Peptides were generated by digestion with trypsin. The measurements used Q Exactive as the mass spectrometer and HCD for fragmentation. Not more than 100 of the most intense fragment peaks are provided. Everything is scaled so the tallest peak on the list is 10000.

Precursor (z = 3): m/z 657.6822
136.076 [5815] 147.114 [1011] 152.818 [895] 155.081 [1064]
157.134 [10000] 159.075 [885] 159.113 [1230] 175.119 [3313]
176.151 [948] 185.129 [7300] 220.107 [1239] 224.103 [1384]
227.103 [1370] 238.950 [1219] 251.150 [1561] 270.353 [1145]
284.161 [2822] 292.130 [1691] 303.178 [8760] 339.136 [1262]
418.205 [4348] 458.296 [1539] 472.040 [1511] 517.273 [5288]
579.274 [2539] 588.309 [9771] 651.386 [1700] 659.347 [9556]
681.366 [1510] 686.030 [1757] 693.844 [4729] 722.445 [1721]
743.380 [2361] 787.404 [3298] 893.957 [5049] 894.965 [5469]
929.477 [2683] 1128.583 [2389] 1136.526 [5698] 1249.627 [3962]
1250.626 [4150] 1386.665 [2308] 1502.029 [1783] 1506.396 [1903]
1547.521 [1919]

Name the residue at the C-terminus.
Arginine (R).

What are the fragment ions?
175.12 -> y1 +R, 303.18 -> y3 +GA, 418.21 -> y4 +D, 517.27 -> y5 +V, 588.31 -> y6 +A, 659.35 -> y7 +A, 787.40 -> y8 +Q, 1136.53 -> y11 +GEY, 1249.63 -> y12 +L, 1386.67 -> y13 +H, 693.84 -> y13^2+, 743.38 -> y14^2+ +V, 893.96 -> y17^2+ +STL, 929.48 -> y18^2+ +A, 185.13 -> b2 +LA, 157.13 -> a2, 159.08 -> internal-AS, 251.15 -> internal-HL, 292.13 -> internal-YQ, 136.08 -> Imm-Y, 1250.63 -> y12 M+1

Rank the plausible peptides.
1. LASTLVHLGEYQAAVDGAR | 0.99

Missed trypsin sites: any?
No.

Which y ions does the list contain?
y1, y3, y4, y5, y6, y7, y8, y11, y12, y13, y14, y17 and y18.

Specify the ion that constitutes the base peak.
The m/z 157.134 peak is a2, meaning the first 2 residues (LA), charge 1+, minus CO.